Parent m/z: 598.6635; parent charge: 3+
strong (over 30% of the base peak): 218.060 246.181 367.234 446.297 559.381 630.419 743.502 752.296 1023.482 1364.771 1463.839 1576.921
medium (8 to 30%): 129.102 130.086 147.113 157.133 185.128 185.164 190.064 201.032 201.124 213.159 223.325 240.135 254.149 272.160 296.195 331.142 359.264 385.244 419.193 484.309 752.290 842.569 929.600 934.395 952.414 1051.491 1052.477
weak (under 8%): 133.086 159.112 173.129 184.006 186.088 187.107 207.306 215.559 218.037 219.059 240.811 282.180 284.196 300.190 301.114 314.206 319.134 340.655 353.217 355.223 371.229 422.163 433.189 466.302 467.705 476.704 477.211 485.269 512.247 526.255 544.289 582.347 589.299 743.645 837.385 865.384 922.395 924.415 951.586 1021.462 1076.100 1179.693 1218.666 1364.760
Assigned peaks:
- 147.113: y1 +K
- 246.181: y2 +V
- 359.264: y3 +I
- 446.297: y4 +S
- 559.381: y5 +L
- 630.419: y6 +A
- 743.502: y7 +L
- 842.569: y8 +V
- 929.600: y9 +S
- 1179.693: y11 +D(+21.98)L
- 1364.771: y13 +GQ
- 1463.839: y14 +V
- 1576.921: y15 +I
- 218.060: b2 +GC(+57.02)
- 331.142: b3 +I
- 752.296: b7
- 865.384: b8 +L
- 952.414: b9 +S
- 1051.491: b10 +V
- 129.102: y1-H2O
- 130.086: y1-NH3
- 934.395: b9-H2O
- 190.064: a2
- 837.385: a8
- 924.415: a9
- 1023.482: a10
- 157.133: internal LA-CO
- 159.112: internal SV-CO
- 173.129: internal LS-CO
- 185.128: internal LA
- 185.164: internal IV-CO
- 186.088: internal GQ
- 187.107: internal SV
- 201.124: internal LS
- 213.159: internal IV
- 254.149: internal ALS-H2O
- 272.160: internal ALS
- 282.180: internal LSV-H2O
- 284.196: internal VLA
- 296.195: internal LSI-H2O
- 300.190: internal LSV
- 314.206: internal LSI
- 371.229: internal SVLA
- 385.244: internal LALS
- 422.163: internal VGQD(+21.98)
First choice: GC(+57.02)IVGQDLSVLALSIVK + a sodium ion in place of a proton (+21.982 Da) (site open), very likely, 90%

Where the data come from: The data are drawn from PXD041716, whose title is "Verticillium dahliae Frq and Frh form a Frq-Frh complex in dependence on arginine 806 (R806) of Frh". The sample comes from Verticillium dahliae JR2. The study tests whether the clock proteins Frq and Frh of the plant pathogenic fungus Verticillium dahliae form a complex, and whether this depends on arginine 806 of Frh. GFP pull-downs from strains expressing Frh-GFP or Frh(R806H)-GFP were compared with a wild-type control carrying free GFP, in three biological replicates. The digestion used trypsin. Source instrument: Q Exactive HF. These are deconvoluted peaks, so an ion of higher charge, the precursor included, can appear at its 1+ m/z.